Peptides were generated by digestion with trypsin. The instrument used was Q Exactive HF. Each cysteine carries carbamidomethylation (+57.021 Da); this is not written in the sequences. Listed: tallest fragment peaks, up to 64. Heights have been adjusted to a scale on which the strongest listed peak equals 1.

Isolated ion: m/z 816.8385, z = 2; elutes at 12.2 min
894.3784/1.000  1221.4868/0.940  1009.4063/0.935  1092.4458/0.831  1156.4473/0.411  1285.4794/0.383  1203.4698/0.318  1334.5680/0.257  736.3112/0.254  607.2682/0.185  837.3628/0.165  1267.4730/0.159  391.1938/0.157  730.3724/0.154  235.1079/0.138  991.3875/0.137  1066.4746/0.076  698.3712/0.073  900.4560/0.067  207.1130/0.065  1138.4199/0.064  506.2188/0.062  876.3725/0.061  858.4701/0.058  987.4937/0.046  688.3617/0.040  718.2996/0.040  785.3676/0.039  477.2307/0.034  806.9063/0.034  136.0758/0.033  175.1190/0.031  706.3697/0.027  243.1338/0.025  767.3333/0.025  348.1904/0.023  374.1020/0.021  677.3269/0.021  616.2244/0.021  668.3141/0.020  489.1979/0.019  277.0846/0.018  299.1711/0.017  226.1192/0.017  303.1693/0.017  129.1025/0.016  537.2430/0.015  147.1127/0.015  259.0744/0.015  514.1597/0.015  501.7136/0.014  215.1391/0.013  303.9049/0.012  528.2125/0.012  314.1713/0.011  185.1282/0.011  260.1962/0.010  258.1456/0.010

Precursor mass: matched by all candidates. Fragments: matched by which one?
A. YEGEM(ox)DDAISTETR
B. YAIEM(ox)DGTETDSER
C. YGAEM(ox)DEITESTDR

It's B: YAIEM(ox)DGTETDSER. b and y ions matched: 2 for A, 13 for B and 3 for C.

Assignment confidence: 0.99
Interpreted peaks: 136.0758 is immonium Y; 175.1190 is y1; 185.1282 is int. AI; 207.1130 is a2; 215.1391 is int. IE-CO; 235.1079 is b2; 243.1338 is int. IE; 259.0744 is int. EM(ox)-H2O; 277.0846 is int. EM(ox); 314.1713 is int. AIE; 348.1904 is b3; 391.1938 is y3; 477.2307 is b4; 489.1979 is y4-NH3; 506.2188 is y4; 607.2682 is y5; 718.2996 is y6-H2O; 736.3112 is y6; 837.3628 is y7; 876.3725 is y8-H2O; 894.3784 is y8; 991.3875 is y9-H2O; 1009.4063 is y9; 1092.4458 is y10-CH4SO; 1138.4199 is y10-H2O; 1156.4473 is y10; 1221.4868 is y11-CH4SO; 1267.4730 is y11-H2O; 1285.4794 is y11; 1334.5680 is y12-CH4SO